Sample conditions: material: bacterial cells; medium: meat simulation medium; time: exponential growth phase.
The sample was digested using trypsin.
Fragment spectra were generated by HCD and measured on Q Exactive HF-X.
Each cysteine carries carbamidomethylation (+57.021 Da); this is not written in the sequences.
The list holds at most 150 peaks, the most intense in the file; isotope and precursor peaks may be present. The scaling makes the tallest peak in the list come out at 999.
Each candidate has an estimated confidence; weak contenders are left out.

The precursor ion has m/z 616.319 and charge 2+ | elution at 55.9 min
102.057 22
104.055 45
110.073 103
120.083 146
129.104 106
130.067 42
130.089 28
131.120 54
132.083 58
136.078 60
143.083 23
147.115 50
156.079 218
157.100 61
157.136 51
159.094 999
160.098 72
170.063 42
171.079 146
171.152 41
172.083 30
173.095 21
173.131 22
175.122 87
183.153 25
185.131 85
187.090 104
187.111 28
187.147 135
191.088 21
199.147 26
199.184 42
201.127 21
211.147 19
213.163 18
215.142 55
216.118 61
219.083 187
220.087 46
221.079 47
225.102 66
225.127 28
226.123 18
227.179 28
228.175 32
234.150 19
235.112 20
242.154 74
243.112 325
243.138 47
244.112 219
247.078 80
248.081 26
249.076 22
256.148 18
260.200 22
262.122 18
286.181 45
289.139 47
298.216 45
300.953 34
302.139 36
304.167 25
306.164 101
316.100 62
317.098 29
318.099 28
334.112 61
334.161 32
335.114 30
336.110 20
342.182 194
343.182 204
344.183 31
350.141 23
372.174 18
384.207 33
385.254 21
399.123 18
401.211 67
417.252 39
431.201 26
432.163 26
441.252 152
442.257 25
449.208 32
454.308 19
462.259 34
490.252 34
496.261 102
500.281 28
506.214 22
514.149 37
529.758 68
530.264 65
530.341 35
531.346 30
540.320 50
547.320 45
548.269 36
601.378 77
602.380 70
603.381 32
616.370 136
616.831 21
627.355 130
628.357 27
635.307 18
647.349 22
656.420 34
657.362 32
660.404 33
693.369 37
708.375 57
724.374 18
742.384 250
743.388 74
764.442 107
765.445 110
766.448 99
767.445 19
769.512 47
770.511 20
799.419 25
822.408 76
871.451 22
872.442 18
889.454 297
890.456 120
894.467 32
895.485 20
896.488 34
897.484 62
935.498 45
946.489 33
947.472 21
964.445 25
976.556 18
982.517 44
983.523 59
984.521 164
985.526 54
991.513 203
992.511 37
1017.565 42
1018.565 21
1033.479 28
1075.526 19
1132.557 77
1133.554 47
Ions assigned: y1 = 156.079; y2 = 243.112; y3 = 342.182; y4 = 441.252; y5 = 540.320; y6 = 627.355; y7 = 742.384; y8 = 889.454; y10 = 1132.557; b2 = 157.100; b3 = 343.182; b4 = 490.252; y2-H2O = 225.102; y7-H2O = 724.374; y8-H2O = 871.451; b8-H2O = 872.442; a2 = 129.104; a4 = 462.259; int(VV-CO) = 171.152; int(SV) = 187.111; int(VV) = 199.147; int(GW-CO) = 216.118; int(GW) = 244.112; int(SVV) = 286.181; int(VVV) = 298.216; int(DSV) = 302.139; int(WF-CO) = 306.164; int(WF) = 334.161; int(FDS) = 350.141; int(DSVV) = 401.211; int(FDSV) = 449.208; int(GWFD) = 506.214; H immonium = 110.073; F immonium = 120.083; W immonium = 159.094; W immonium M+1 = 160.098; b3 M+1 = 344.183; y4 M+1 = 442.257; y6 M+1 = 628.357; y7 M+1 = 743.388; y8 M+1 = 890.456; y10 M+1 = 1133.554
Proposed sequence: VGWFDSVVVSH, probability 99%
Formula: C58H82N14O16
Theoretical neutral mass: 1230.6033 Da
Intensity explained: 48%
Backbone bonds with an ion: 10 of 10
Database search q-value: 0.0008
Protein: Adenylosuccinate synthetase (purA, A0A1D2LGJ9)
Location: 306-316
Neutral mass: 1230.623 Da
Specificity: one end was not made by the enzyme
Order not fixed by the main ion series: none